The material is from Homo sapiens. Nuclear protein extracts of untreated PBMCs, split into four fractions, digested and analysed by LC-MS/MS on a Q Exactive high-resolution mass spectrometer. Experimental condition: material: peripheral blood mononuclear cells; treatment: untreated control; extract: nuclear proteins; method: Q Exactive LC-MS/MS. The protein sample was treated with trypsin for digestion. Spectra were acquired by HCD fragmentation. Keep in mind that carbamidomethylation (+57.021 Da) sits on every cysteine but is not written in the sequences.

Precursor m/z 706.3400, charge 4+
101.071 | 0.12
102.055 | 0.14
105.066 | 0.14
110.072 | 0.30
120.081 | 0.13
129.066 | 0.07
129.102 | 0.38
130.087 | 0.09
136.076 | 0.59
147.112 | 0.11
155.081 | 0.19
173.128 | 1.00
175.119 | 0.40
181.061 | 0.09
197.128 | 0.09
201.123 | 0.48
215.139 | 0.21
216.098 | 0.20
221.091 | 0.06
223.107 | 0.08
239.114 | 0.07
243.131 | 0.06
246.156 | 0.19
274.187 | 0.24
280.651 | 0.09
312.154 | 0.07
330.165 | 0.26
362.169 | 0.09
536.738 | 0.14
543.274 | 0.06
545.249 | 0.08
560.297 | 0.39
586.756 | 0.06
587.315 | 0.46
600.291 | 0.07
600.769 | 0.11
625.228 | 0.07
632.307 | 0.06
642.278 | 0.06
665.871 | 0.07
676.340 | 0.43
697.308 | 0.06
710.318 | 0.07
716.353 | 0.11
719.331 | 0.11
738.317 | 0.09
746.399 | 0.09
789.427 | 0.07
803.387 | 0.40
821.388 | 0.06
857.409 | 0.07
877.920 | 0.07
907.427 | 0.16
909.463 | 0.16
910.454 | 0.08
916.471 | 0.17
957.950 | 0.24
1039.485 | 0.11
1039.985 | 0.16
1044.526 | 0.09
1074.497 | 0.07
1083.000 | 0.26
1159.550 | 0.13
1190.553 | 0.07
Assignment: SLEISQSYTTTQRESSDYSVPCKR [90%]
Modified residues: only the fixed ones
Chemical formula: C117H188N34O45S
Calculated mass: 2821.3189 Da
Mass error: +4.3 ppm
Matched intensity: 48%
Neutral mass: 2821.331 Da
Ion assignments: 175.12 y1+ | 560.30 y4+ | 280.65 y4++ | 746.40 y6+ | 909.46 y7+ | 907.43 y15++ | 957.95 y16++ | 1039.49 y17++ | 1083.00 y18++ | 1190.55 y20++ | 201.12 b2+ | 330.17 b3+ | 543.27 y4-NH3+ | 1074.50 y18-NH3++ | 312.15 b3-H2O+ | 173.13 a2+ | 197.13 int VP | 216.10 int SQ | 101.07 imm. Q | 102.06 imm. E | 136.08 imm. Y | 1039.99 y17++ isotope